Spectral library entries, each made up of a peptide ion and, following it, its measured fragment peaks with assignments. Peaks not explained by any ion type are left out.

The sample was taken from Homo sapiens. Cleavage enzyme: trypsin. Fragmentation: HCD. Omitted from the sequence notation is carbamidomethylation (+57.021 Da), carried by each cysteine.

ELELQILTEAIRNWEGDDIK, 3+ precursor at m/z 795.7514
• mz 129.102 intens 38 [y1-H2O+]
• mz 130.086 intens 20 [y1-NH3+]
• mz 147.112 intens 36 [y1+]
• mz 159.091 intens 6 [immonium W]
• mz 214.154 intens 17 [int(LQ-CO)]
• mz 215.138 intens 100 [a2+]
• mz 225.123 intens 43 [b2-H2O+]
• mz 242.149 intens 35 [int(LQ)]
• mz 242.185 intens 7 [y2-H2O+]
• mz 243.133 intens 48 [b2+]
• mz 260.196 intens 58 [y2+]
• mz 353.181 intens 18 [int(ELQ-H2O)]
• mz 354.165 intens 39 [b3-H2O+]
• mz 355.233 intens 11 [int(LQI)]
• mz 371.191 intens 18 [int(ELQ)]
• mz 372.175 intens 32 [b3+]
• mz 375.222 intens 13 [y3+]
• mz 467.248 intens 16 [b4-H2O+]
• mz 484.276 intens 7 [int(LELQ)]
• mz 547.270 intens 17 [y5+]
• mz 595.308 intens 7 [b5-H2O+]
• mz 658.829 intens 8 [y11++]
• mz 676.313 intens 6 [y6+]
• mz 723.352 intens 9 [y12++]
• mz 773.875 intens 28 [y13++]
• mz 830.417 intens 45 [y14++]
• mz 862.387 intens 6 [y7+]
• mz 886.959 intens 39 [y15++]
• mz 942.477 intens 21 [y16-NH3++]
• mz 950.989 intens 19 [y16++]
• mz 1007.531 intens 15 [y17++]
• mz 1072.051 intens 10 [y18++]
• mz 1132.534 intens 7 [y9+]
• mz 1316.653 intens 7 [y11+]
• mz 1445.698 intens 6 [y12+]
• mz 1546.746 intens 16 [y13+]
• mz 1659.826 intens 10 [y14+]
Conf.: almost certain, 99%

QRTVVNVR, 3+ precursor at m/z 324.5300
• mz 158.092 intens 9 [y1-NH3+]
• mz 175.119 intens 59 [y1+]
• mz 184.605 intens 10 [b3-H2O++]
• mz 257.160 intens 9 [y2-NH3+]
• mz 268.140 intens 15 [b2-NH3+]
• mz 274.186 intens 24 [y2+]
• mz 285.166 intens 17 [b2+]
• mz 358.219 intens 11 [a3+]
• mz 369.187 intens 16 [b3-NH3+]
• mz 371.203 intens 23 [y3-NH3+]
• mz 386.213 intens 35 [b3+]
• mz 388.229 intens 100 [y3+]
• mz 457.287 intens 35 [a4+]
• mz 468.254 intens 22 [b4-NH3+]
• mz 485.282 intens 55 [b4+]
• mz 487.297 intens 50 [y4+]
Conf.: almost certain, 99%